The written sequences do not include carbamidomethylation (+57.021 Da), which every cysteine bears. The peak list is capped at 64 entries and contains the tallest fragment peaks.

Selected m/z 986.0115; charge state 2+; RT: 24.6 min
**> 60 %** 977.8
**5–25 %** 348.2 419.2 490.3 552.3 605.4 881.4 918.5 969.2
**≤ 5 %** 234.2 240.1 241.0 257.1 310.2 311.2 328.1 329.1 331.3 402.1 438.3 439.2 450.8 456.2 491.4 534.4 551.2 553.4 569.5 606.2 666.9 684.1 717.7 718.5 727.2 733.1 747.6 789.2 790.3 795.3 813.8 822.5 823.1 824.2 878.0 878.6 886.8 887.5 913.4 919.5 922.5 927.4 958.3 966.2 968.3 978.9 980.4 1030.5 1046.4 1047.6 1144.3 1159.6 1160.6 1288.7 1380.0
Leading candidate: QAQKINELQEALDAANSK
Confidence: 99%
Mods: none; Elemental formula: C82H139N25O31; Precursor error: +0.8 ppm; Share of listed intensity explained: 28%; Protein's organism: Caenorhabditis elegans; Neutral mass: 1970.008 Da; Order not fixed by the main ion series: Q1-Q3, L8-Q9, E10-A11, S17-K18
Identified fragments: 234.2 -> y2, 310.2 -> b3-H2O, 311.2 -> b3-NH3, 328.1 -> b3, 348.2 -> y3, 402.1 -> y4-NH3, 419.2 -> y4, 438.3 -> b4-H2O, 456.2 -> b4, 490.3 -> y5, 491.4 -> y5 iso1, 552.3 -> b5-NH3, 569.5 -> b5, 605.4 -> y6, 718.5 -> y7, 795.3 -> b7-NH3, 822.5 -> y15²⁺, 918.5 -> y9, 919.5 -> y9 iso1, 1159.6 -> y11, 1288.7 -> y12

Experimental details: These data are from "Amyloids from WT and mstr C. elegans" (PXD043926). The sample analysed here came from Caenorhabditis elegans. Conditions of this sample: strain: N2; genotype: wild type; material: whole worms; time: young adult; extract: amyloid enrichment (water-recovered, NaCl-precipitated insoluble fraction). The protease here was trypsin. Fragment spectra were generated by HCD and measured on Orbitrap Fusion Lumos. The fragment scans are low resolution (about ±0.5 m/z).